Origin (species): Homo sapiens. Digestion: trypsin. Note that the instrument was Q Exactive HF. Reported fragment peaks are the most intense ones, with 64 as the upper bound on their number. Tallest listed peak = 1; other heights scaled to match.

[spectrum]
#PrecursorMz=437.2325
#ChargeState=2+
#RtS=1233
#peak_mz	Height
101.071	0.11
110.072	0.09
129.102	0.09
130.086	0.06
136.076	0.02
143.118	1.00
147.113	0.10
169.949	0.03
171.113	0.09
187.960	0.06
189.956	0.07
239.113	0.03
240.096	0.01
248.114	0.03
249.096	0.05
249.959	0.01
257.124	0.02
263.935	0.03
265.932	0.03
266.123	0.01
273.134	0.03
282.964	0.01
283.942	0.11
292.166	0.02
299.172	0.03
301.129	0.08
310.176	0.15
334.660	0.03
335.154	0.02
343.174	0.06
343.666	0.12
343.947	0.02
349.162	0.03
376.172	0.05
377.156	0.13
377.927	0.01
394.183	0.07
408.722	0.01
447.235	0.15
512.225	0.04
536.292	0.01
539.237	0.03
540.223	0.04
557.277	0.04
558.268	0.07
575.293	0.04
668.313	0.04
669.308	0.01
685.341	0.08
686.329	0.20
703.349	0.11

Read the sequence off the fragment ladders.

Precursor neutral mass is 872.450 Da (m/z 437.2325, charge state 2+).

The y-ion series, read from the C-terminus, with a start of 19.018 (water plus a proton):
y1 147.113: +128.095 = K
y2 310.176: +163.063 = Y
y3 447.235: +137.059 = H
y4 575.293: +128.058 = Q
y5 703.349: +128.056 = Q
Intact peptide (MH+) less the final y ion: 170.11 = possibly A + V, or G + L/I (order not shown)

b ladder as read from the N-terminus, with a proton (1.007) as the base:
b2 171.113: +170.106 = possibly A + V, or G + L/I (order not shown)
b3 299.172: +128.059 = Q

Sequence with mass gaps: {170.106}QQHYK.

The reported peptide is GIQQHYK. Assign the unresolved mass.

GI weighs 170.106, for the gap of 170.106.
Peptide mass: 872.450 Da (calculated).

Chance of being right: 99%
Assigned peaks: 147.113 [y1+]; 310.176 [y2+]; 447.235 [y3+]; 575.293 [y4+]; 703.349 [y5+]; 408.722 [y6++]; 171.113 [b2+]; 299.172 [b3+]; 129.102 [y1-H2O+]; 130.086 [y1-NH3+]; 292.166 [y2-H2O+]; 558.268 [y4-NH3+]; 686.329 [y5-NH3+]; 343.666 [y5-NH3++]; 143.118 [a2+]; 257.124 [int. QQ]; 266.123 [int. QH]; 273.134 [int. HY-CO]; 301.129 [int. HY]; 394.183 [int. QQH]; 101.071 [immonium Q]; 110.072 [immonium H]; 136.076 [immonium Y]